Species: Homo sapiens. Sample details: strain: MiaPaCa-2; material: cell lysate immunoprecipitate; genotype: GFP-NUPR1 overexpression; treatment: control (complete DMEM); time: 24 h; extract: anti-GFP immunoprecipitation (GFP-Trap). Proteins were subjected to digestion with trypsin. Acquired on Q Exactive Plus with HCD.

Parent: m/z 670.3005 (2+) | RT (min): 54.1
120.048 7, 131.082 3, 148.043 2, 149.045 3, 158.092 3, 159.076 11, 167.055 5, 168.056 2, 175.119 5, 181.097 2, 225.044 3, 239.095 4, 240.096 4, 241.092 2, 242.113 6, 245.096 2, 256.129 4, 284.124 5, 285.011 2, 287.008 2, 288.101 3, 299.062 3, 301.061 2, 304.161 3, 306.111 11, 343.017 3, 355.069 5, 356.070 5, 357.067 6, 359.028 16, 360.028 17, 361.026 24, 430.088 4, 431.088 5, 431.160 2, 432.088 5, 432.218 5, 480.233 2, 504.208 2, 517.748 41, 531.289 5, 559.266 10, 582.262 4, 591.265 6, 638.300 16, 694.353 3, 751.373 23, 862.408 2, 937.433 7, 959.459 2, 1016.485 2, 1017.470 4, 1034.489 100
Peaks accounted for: {"131.082": "a2", "158.092": "y1-NH3", "159.076": "b2", "175.119": "y1", "242.113": "b3-CH4SO", "245.096": "internal M(ox)P", "256.129": "internal PE(cam)-CO", "284.124": "internal PE(cam)", "288.101": "b3-H2O", "304.161": "y2", "306.111": "b3", "431.160": "internal M(ox)PE(cam)", "432.218": "y3", "504.208": "internal PE(cam)GY", "517.748": "y8 2+", "531.289": "y4", "559.266": "y9-CH4SO 2+", "582.262": "y9-H2O 2+", "591.265": "y9 2+", "638.300": "precursor-CH4SO 2+", "694.353": "y5", "751.373": "y6", "937.433": "y7", "1016.485": "y8-H2O", "1017.470": "y8-NH3", "1034.489": "y8"}
Suggested sequence: SAM(ox)PE(cam)GYVQER (fairly high, 90%)
Modified residues: oxidation on M3 and carbamidomethylation on E5
Chemical formula: C55H86N16O21S
Bonds covered: 9 of 10
From protein: Green fluorescent protein (GFP, P42212)
Position in protein: 86-96
Precursor neutral mass: 1338.586 Da
Order taken from the database: S1-A2